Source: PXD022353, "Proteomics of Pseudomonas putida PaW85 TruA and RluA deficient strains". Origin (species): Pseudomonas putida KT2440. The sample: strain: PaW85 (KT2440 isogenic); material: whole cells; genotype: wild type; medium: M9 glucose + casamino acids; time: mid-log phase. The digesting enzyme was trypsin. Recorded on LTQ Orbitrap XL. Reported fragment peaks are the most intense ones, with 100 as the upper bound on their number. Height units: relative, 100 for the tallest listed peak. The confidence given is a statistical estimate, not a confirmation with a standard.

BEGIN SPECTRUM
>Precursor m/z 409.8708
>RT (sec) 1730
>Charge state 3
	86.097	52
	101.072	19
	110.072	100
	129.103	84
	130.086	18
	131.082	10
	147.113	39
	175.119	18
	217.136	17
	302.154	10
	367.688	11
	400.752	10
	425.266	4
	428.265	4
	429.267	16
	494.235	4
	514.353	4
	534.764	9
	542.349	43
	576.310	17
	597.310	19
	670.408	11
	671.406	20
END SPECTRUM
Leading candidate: HLQDHGDHLR (90%)
Molecular formula: C51H78N20O16
Theoretical neutral mass: 1226.5905 Da
Precursor error: +0.1 ppm
Explained intensity: 42%
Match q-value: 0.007
Measured neutral mass: 1226.591 Da
Residues whose order the peaks leave open: H1-D4, G6-D7, H8-L9
Ion assignments: 86.097 L/I immonium, 101.072 Q immonium, 110.072 H immonium, 175.119 y1, 367.688 y6(2+), 425.266 y3, 494.235 b4, 597.310 y5